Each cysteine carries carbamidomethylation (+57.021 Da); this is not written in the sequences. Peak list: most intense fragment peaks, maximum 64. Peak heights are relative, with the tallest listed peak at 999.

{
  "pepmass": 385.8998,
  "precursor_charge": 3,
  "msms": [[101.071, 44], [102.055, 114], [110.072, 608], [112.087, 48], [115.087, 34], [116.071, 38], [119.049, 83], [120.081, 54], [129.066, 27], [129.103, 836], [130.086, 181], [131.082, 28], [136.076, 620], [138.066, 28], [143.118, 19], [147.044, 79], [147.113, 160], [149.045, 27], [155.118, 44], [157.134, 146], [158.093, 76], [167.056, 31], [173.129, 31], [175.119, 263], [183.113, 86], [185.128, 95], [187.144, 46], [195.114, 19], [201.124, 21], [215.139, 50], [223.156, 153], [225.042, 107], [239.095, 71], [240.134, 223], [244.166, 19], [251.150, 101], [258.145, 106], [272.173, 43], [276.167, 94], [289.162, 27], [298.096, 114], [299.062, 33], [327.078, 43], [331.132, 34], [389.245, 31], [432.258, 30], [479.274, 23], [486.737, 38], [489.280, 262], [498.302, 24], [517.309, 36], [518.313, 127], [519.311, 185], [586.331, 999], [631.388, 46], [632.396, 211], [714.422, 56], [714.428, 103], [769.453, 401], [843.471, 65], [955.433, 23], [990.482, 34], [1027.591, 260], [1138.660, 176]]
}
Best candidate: KALEKPGGLSR, near certain, 99%
Modified residues: none; Formula: C50H90N16O15; Precursor error: +0.4 ppm; Share of listed intensity explained: 32%; Bond coverage: 7 of 10; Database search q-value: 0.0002; Observed mass: 1154.678 Da
Interpreted peaks: [(586.331, "y6"), (175.119, "y1"), (489.280, "y5"), (1027.591, "y10"), (240.134, "internal-GLS-H2O"), (102.055, "immonium E"), (258.145, "internal-GLS"), (714.428, "y7"), (183.113, "b2-NH3"), (158.093, "y1-NH3"), (843.471, "y8"), (112.087, "immonium R-NH3"), (432.258, "y4")]

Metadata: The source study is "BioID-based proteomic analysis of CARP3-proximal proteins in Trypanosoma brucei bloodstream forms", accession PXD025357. organism=Trypanosoma brucei. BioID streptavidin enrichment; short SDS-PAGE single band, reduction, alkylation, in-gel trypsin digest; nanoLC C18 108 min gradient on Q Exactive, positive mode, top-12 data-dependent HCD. Recorded for this sample: material: cells; time: bloodstream form. The digestion used trypsin. Analysis was carried out on Q Exactive. Processing: isotope clusters collapsed and converted to charge 1; other peaks left as measured.